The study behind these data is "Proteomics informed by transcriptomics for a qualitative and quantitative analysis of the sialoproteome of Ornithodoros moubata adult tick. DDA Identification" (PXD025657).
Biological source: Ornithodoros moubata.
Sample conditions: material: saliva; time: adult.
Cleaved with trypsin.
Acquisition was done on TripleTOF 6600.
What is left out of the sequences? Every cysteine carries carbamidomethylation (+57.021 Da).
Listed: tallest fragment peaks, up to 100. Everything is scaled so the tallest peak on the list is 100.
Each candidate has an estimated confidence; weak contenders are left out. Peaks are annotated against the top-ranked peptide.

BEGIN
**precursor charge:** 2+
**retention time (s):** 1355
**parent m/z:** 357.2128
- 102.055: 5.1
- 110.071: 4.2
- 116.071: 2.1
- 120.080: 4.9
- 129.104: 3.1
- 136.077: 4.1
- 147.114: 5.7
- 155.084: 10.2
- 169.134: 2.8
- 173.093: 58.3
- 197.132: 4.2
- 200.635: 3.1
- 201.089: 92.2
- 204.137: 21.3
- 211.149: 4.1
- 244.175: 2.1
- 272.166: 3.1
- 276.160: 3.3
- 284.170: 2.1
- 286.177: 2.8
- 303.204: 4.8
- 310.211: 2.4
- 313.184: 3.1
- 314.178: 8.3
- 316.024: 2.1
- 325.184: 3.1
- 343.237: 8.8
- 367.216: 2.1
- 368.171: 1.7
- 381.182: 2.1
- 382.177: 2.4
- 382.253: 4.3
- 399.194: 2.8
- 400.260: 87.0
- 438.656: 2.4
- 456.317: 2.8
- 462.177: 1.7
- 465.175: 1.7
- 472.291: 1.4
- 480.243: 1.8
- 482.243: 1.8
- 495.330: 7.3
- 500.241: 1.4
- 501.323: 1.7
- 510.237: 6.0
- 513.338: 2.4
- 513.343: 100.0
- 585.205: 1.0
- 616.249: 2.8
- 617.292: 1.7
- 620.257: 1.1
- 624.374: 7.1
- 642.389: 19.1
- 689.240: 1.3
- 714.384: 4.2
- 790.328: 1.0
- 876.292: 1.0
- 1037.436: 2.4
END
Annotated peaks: y1 147.114 | y2 204.137 | y3 303.204 | y4 400.260 | y4++ 200.635 | y5 513.338 | y6 642.389 | b2 201.089 | b3 314.178 | y1-H2O 129.104 | y6-H2O 624.374 | y6-NH3++ 313.184 | a2 173.093 | a3 286.177 | internal PV-CO 169.134 | internal PV 197.132 | immonium E 102.055
Peptide candidates: {"AELPVGK": "99%"}
Chemical formula: C32H56N8O10; Backbone bonds with an ion: 6 of 6; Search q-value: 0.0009; Measured neutral mass: 712.411 Da